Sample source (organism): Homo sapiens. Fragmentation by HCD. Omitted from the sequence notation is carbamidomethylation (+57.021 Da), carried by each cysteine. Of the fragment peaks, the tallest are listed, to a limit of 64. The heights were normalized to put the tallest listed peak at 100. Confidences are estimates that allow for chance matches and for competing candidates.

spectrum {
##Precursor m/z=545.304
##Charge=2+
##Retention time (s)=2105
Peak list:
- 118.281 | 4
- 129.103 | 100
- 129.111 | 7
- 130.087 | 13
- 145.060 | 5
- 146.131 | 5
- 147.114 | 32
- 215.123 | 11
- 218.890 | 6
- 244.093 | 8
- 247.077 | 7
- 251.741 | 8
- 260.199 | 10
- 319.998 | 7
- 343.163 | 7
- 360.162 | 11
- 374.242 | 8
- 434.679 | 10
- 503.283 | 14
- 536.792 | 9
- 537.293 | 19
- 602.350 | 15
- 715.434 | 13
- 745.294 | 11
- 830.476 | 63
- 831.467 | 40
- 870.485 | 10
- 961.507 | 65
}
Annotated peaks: 147.114 y1 +K, 260.199 y2 +I, 374.242 y3 +N, 503.283 y4 +E, 602.350 y5 +V, 715.434 y6 +L, 830.476 y7 +D, 961.507 y8 +M, 129.103 y1-18, 130.087 y1-17, 536.792 parent-17^2, 244.093 int(EN), 247.077 int(MD), 343.163 int(VEN), 360.162 int(MDL)
Best match: KMDLVENIK
Probability correct: 99%
Elemental formula: C47H84N12O15S; Theoretical neutral mass: 1088.5900 Da; Protein match: Putative protein PLEKHA9 (PLEKHA8P1, O95397); Taxon: Homo sapiens; Stretches of unproven order: none